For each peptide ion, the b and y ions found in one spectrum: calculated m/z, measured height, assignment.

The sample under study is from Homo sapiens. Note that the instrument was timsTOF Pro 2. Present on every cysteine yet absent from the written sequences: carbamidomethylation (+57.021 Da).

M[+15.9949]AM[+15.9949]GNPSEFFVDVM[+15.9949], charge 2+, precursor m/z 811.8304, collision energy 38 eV
479.217|1000 y4;537.180|916 b5
773.354|772 y6;626.285|755 y5
366.115|638 b3;997.375|627 b9
380.149|567 y3;265.122|564 y2
721.264|477 b7;1086.481|463 y9
1358.539|403 b12;1144.444|393 b10
850.307|329 b8;634.232|325 b6
1243.512|265 b11;1457.608|185 b13

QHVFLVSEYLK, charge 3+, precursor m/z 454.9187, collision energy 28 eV
512.262|1000 b4;738.403|920 y6
625.346|898 b5;639.335|786 y5
426.247|754 y7++;365.193|625 b3

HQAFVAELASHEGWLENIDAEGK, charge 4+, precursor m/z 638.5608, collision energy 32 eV
519.241|1000 y5;782.371|883 b14++
792.868|591 y14++;266.125|495 b2
689.331|495 b13++;333.177|440 y3
583.299|437 b5;903.434|437 b16++
838.913|431 b15++;632.325|397 y6
746.368|388 y7;960.455|375 b17++
828.387|342 y15++;484.230|332 b4
404.214|314 y4;527.769|314 b10++
749.352|302 y13++;896.462|286 b8
783.378|252 b7;654.336|228 b6
875.411|225 y8

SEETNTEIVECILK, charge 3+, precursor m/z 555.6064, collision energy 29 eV
346.124|1000 b3;874.507|991 y7
761.423|746 y6;502.278|621 y8++
662.354|621 y5;561.215|611 b5
904.389|504 b8;447.172|472 b4
662.263|412 b6